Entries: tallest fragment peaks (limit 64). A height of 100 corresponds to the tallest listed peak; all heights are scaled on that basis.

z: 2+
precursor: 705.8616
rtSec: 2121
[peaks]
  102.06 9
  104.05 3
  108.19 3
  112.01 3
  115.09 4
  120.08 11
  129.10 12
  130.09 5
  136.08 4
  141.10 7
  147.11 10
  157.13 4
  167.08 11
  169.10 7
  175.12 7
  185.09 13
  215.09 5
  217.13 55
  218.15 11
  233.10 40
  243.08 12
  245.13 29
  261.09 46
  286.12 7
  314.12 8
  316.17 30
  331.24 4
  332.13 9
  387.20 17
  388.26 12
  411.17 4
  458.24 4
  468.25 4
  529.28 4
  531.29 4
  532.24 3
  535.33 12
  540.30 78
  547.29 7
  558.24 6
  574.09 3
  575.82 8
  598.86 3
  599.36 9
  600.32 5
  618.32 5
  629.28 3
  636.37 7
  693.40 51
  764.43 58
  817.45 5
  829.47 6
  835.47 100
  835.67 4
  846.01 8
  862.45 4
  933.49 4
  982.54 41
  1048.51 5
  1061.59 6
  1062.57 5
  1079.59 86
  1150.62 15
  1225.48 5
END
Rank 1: EMAPFAAGTFGLAK
Reliability: 99%
Close rivals: nothing close
Calculated mass: 1409.7013 Da | Precursor mass error: +5.2 ppm | Intensity explained: 85% | Cleavages seen: 12 of 13 | Source protein: Phosphoglycerate kinase (pgk, A0A1M6C497) | Termini: one end was not made by the enzyme | Residues whose order the peaks leave open: E1-M2
Annotation:
mz,ion
102.06,a1
104.05,M immonium
120.08,F immonium
129.10,y1-H2O
130.09,y1-NH3
141.10,int AP-CO
147.11,y1
169.10,int AP
217.13,int PF-CO
218.15,y2
233.10,a2
243.08,b2-H2O
245.13,int PF
261.09,b2
314.12,b3-H2O
316.17,int APF
331.24,y3
332.13,b3
387.20,int APFA
388.26,y4
411.17,b4-H2O
531.29,y11-H2O^2
535.33,y5
540.30,y11^2
558.24,b5-H2O
575.82,y12^2
629.28,b6-H2O
636.37,y6
693.40,y7
764.43,y8
835.47,y9
982.54,y10
1061.59,y11-H2O
1062.57,y11-NH3
1079.59,y11
1150.62,y12

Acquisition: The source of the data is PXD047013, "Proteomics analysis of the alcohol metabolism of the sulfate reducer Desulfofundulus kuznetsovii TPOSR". The sample material stems from Desulfofundulus sp. TPOSR. The sample: strain: TPOSR (DSM 110707); genome: GCF_011393055.1; material: cells; treatment: lactate (20 mM) as electron donor; time: mid-exponential phase. Digestion of the proteins employed trypsin. Instrument: Orbitrap Exploris 480, HCD.